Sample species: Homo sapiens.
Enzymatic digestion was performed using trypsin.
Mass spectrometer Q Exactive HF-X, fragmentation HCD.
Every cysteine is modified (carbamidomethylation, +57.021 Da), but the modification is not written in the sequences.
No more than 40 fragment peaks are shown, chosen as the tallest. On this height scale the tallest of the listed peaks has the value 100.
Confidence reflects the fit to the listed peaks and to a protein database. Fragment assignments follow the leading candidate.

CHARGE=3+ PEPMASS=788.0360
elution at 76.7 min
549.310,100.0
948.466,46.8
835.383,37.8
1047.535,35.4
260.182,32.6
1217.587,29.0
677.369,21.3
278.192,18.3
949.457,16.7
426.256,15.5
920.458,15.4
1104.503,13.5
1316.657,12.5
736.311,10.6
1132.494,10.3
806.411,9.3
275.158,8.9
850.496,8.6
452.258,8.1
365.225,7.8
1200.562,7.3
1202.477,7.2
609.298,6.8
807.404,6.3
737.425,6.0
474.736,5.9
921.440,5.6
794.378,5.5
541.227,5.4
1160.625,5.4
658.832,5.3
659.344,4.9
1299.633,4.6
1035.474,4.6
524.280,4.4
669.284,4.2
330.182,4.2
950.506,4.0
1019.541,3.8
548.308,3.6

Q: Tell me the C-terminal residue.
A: R (arginine).

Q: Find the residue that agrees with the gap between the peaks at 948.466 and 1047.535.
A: Here the gap is 99.069, a match for valine (V) with its residue mass of 99.068.

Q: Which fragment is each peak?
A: 278.192 -> y2 +PR[+6.0201] | 365.225 -> y3 +S | 452.258 -> y4 +S | 549.310 -> y5 +P | 275.158 -> y5(2+) | 677.369 -> y6 +Q | 806.411 -> y7 +E | 920.458 -> y8 +N | 1035.474 -> y9 +D | 1202.477 -> y10 +S[+79.9663] | 260.182 -> b2 +R[+6.0201]P | 736.311 -> b6 | 835.383 -> b7 +V | 948.466 -> b8 +I | 474.736 -> b8(2+) | 1047.535 -> b9 +V | 1160.625 -> b10 +L | 330.182 -> y6-H2O(2+) | 1104.503 -> y10-H3PO4 | 1217.587 -> y11-H3PO4 | 609.298 -> y11-H3PO4(2+) | 1316.657 -> y12-H3PO4 | 658.832 -> y12-H3PO4(2+) | 426.256 -> b4-H3PO4 | 850.496 -> b8-H3PO4 | 794.378 -> b14-H3PO4(2+) | 1019.541 -> a9

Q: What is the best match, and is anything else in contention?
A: R[+6.0201]PPS[+79.9663]PDVIVLS[+79.9663]DNEQPSSPR[+6.0201] [99%]

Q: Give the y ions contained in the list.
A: y2, y3, y4, y5, y6, y7, y8, y9 and y10.

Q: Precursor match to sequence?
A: The calculated value is m/z 788.0341, and the resulting error is +2.4 ppm.

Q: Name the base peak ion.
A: m/z 549.310, ion y5, the last 5 residues (PSSPR), charge 1+.